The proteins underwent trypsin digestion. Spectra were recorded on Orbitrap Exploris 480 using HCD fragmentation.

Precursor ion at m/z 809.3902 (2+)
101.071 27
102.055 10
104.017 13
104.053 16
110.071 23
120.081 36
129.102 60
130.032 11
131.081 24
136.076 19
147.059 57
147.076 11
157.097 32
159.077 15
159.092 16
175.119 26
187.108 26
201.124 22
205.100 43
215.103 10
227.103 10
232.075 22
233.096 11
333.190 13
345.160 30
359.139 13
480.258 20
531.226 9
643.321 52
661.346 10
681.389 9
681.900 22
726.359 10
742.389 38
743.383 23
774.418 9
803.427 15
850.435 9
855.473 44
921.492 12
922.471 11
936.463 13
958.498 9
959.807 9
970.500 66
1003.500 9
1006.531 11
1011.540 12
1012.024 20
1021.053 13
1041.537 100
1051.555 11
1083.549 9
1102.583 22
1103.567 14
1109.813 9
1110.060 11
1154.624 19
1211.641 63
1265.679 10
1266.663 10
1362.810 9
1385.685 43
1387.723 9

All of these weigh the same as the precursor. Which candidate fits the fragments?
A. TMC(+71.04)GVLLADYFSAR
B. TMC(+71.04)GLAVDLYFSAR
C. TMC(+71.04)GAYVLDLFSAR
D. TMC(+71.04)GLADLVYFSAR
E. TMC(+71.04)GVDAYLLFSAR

(D)

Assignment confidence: good, 90%
Fragment annotation: 1041.537: y9 | 970.500: y8 | 1211.641: y11 | 643.321: y5 | 855.473: y7 | 205.100: a2 | 1385.685: y12 | 742.389: y6 | 120.081: imm(F) | 345.160: int C(+71.04)GL | 175.119: y1 | 131.081: int SA-CO | 232.075: int C(+71.04)G | 480.258: y4 | 1154.624: y10 | 136.076: imm(Y) | 104.053: imm(M) | 159.077: int SA | 333.190: y3 | 233.096: b2